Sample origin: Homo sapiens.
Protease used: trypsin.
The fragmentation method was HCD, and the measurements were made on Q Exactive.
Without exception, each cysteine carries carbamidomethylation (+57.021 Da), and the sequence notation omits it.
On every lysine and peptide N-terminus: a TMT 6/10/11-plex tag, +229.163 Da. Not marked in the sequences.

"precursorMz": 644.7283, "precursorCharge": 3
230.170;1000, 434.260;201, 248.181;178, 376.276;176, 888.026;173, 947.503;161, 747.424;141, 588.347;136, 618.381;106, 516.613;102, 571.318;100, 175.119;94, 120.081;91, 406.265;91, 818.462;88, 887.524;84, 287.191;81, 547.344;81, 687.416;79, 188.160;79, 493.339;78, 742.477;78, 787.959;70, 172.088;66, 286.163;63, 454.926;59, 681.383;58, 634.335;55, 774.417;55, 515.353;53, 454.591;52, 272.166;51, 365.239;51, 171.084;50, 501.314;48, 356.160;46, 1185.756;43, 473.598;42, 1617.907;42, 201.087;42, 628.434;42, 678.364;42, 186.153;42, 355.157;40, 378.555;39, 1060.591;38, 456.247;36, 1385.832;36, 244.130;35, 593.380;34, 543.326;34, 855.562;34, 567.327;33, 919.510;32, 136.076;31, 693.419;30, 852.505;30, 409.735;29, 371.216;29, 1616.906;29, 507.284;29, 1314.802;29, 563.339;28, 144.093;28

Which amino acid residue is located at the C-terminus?
Residue: lysine (K).

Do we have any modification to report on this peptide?
No modifications to list.

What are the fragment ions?
376.276 (y1); 493.339 (y6^2); 1185.756 (y8); 593.380 (y8^2); 1314.802 (y9); 1385.832 (y10); 693.419 (y10^2); 287.191 (b1); 434.260 (b2); 547.344 (b3); 618.381 (b4); 747.424 (b5); 818.462 (b6); 947.503 (b7); 1060.591 (b8); 515.353 (y2-NH3); 628.434 (y3-NH3); 742.477 (y4-NH3); 855.562 (y5-NH3); 406.265 (a2); 919.510 (a7); 120.081 (imm F); 230.170 (tag ion)

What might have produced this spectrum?
1) GFLAEAELLNLRK [confident, 99%]

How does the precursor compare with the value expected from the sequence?
Theoretical m/z = 644.7276, thus error = +1.1 ppm.